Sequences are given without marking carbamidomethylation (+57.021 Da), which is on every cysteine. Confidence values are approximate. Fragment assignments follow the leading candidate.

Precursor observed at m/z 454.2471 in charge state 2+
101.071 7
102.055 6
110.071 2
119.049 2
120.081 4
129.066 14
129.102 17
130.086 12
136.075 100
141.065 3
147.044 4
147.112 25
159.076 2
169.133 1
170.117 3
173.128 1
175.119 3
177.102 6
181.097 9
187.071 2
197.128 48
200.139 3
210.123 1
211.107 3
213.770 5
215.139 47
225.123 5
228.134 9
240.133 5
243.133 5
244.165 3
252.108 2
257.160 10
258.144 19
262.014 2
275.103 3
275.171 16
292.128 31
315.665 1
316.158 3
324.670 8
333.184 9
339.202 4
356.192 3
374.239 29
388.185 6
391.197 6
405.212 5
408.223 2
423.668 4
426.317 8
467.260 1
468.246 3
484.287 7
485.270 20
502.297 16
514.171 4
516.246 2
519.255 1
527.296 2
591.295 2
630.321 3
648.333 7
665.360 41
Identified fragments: 147.112 y1+ +K, 275.171 y2+ +Q, 374.239 y3+ +V, 502.297 y4+ +Q, 665.360 y5+ +Y, 333.184 y5++, 243.133 b2+ +EI, 129.102 y1-H2O+, 130.086 y1-NH3+, 257.160 y2-H2O+, 258.144 y2-NH3+, 484.287 y4-H2O+, 485.270 y4-NH3+, 648.333 y5-NH3+, 324.670 y5-NH3++, 225.123 b2-H2O+, 388.185 b3-H2O+, 516.246 b4-H2O+, 102.055 a1+, 215.139 a2+, 200.139 int(QV-CO), 228.134 int(QV), 292.128 int(YQ), 356.192 int(QVQ), 391.197 int(YQV), 405.212 int(IYQ), 519.255 int(YQVQ), 101.071 Imm-Q, 136.075 Imm-Y
Top candidate: EIYQVQK, probability 99%
PTMs: none
Theoretical neutral mass: 906.4811 Da
Precursor mass error: -1.6 ppm
Explained intensity: 74%
Bonds covered: 5 of 6
Observed mass: 906.480 Da
Stretches of unproven order: E1-I2

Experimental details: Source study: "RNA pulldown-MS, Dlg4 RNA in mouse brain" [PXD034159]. This one is from Mus musculus. Sample conditions: material: brain lysate; extract: RNA pulldown eluate (biotin elution). The protease used was trypsin. Analysis was carried out on Q Exactive HF.